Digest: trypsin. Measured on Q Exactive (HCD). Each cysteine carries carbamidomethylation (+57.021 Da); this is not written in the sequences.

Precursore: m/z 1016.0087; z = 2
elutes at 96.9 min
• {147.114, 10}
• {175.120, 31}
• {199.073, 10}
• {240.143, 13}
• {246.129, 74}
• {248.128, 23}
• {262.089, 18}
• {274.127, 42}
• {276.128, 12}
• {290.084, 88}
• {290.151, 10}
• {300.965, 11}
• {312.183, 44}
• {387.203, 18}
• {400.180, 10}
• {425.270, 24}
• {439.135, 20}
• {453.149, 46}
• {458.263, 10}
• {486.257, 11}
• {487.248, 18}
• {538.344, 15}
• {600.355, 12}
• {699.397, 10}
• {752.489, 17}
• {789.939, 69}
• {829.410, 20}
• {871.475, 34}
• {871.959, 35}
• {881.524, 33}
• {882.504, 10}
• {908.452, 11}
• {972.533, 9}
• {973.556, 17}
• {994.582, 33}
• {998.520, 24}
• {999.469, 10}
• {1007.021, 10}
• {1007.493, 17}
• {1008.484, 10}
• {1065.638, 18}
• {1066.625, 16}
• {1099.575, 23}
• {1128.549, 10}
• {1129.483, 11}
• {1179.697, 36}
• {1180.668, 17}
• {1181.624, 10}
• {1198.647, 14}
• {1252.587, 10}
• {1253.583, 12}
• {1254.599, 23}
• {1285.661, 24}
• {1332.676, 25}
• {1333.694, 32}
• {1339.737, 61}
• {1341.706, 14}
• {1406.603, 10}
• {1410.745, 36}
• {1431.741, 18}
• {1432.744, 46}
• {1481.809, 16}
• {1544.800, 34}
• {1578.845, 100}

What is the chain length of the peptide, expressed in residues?
17 residues in total.

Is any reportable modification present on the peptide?
The answer is no.

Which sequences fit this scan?
CEYPAACNALETLLIHR (99%)

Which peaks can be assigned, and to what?
1578.845: y14
290.084: b2
789.939: y14^2
1339.737: y11
453.149: b3
312.183: y2
1179.697: y10
1410.745: y12
871.475: y15^2
881.524: y7
175.120: y1
425.270: y3
1065.638: y9
262.089: a2
752.489: y6
1007.493: precursor-NH3^2
1481.809: y13
538.344: y4

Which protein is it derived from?
Delta-1-pyrroline-5-carboxylate synthase (ALDH18A1, P54886), residues 606 to 622.

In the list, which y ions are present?
y1, y2, y3, y4, y6, y7, y9, y10, y11, y12, y13, y14 and y15.